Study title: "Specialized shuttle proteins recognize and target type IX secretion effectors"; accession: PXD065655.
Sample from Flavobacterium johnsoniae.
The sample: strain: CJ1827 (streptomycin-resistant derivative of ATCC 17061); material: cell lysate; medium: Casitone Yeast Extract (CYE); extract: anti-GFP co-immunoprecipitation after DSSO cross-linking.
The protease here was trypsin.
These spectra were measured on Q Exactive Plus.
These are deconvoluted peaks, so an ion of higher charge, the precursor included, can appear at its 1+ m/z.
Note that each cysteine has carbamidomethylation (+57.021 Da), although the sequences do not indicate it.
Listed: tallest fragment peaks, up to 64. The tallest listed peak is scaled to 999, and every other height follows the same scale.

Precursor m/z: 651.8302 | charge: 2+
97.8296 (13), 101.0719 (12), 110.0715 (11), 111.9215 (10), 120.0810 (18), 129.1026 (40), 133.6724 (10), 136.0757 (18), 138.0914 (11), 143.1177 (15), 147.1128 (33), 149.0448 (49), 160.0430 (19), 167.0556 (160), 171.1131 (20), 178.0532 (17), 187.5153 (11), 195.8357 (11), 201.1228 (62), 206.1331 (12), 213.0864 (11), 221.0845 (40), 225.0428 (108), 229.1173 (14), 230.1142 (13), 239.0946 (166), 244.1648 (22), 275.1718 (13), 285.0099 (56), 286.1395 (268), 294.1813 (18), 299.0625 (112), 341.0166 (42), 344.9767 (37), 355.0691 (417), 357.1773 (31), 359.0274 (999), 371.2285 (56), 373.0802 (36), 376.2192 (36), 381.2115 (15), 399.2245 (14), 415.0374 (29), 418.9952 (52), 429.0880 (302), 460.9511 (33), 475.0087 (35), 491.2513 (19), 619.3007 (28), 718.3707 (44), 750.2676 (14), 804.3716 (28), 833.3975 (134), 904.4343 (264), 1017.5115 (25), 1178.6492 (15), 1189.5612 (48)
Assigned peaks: 286.1395 = b3, 904.4343 = y8, 833.3975 = y7, 371.2285 = a4, 1189.5612 = y11, 718.3707 = y6, 129.1026 = y1-H2O, 376.2192 = y3, 147.1128 = y1, 357.1773 = int(GDIA), 619.3007 = y5, 1017.5115 = y9, 171.1131 = b2, 491.2513 = y4, 143.1177 = a2, 381.2115 = b4-H2O, 399.2245 = b4, 275.1718 = y2, 101.0719 = imm Q
Candidates:
* LGDIADVQDTQK (confidence 0.99)
Modifications: none
Formula: C54H91N15O22
Error: -0.4 ppm
Source protein: Hydrophobic/amphiphilic exporter-1, HAE1 family (SAMN05444388_101682, A0A1M5H3U1)
Location: 254-265
Organism: Flavobacterium johnsoniae
Precursor neutral mass: 1301.646 Da
Order taken from the database: none